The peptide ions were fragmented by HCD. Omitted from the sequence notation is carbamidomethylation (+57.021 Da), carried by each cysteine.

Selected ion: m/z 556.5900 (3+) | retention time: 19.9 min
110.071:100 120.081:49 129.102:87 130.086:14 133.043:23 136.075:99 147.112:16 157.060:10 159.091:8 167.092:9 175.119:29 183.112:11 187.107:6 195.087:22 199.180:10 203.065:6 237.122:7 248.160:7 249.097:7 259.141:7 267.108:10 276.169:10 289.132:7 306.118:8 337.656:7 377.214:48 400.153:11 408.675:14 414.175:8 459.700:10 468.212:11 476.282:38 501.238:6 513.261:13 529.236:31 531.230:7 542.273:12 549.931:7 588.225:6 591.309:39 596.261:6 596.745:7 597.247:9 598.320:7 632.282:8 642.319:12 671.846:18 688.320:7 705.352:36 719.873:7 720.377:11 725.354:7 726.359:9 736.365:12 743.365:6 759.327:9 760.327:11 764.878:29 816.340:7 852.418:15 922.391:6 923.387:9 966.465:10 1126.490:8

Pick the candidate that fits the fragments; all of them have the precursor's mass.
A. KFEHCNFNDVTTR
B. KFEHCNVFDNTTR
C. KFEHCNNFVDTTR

A fits best.

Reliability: 0.99
Interpreted peaks: 110.071 imm(H); 120.081 imm(F); 377.214 y3; 591.309 y5; 476.282 y4; 705.352 y6; 175.119 y1; 133.043 imm(C(cam)); 852.418 y7; 408.675 b6^2; 542.273 b4; 267.108 EH internal; 966.465 y8; 276.169 b2; 597.247 b9^2+i; 632.282 y10^2; 414.175 FEH internal; 1126.490 y9; 816.340 b6; 249.097 EH-H2O internal; 259.141 b2-NH3; 688.320 y6-NH3; 596.745 b9^2; 588.225 b9-NH3^2